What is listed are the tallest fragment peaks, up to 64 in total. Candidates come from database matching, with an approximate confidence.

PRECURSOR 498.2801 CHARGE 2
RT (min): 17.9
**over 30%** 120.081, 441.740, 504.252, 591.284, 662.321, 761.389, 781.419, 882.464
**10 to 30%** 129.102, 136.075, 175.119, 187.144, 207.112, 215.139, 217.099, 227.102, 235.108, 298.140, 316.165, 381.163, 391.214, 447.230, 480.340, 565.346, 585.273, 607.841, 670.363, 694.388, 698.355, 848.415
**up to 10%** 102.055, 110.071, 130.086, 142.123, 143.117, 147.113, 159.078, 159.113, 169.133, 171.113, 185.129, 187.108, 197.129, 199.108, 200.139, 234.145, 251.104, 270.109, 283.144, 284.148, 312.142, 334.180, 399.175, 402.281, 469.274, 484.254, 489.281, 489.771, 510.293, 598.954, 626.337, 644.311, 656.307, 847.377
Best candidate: ITSEYKVR [99%]
PTMs: none
Elemental formula: C44H74N12O14
Precursor error: +0.9 ppm
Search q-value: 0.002
Organism: Akkermansia muciniphila
Neutral mass: 994.546 Da
Cleavage: one end was not made by the enzyme
Order not fixed by the main ion series: K6-V7
Fragment matches: y6 781.419, y7 882.464, y7++ 441.740, Y immonium 136.075, a2 187.144, y4 565.346, y6++ 391.214, y1 175.119, b2 215.139, y5 694.388, E immonium 102.055, b2-H2O 197.129, y3 402.281, p-NH3++ 489.771

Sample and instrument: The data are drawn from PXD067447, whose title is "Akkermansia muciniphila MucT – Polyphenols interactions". Sample origin: Akkermansia muciniphila ATCC BAA-835. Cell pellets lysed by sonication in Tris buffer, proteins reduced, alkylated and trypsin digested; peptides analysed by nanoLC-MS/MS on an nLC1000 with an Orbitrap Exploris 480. The sample: strain: MucT (ATCC BAA-835); material: cells; medium: basal medium; treatment: vehicle control; time: 21 h. Enzyme used for proteolysis: trypsin. Peptides were fragmented with HCD and the spectra were recorded on Orbitrap Exploris 480.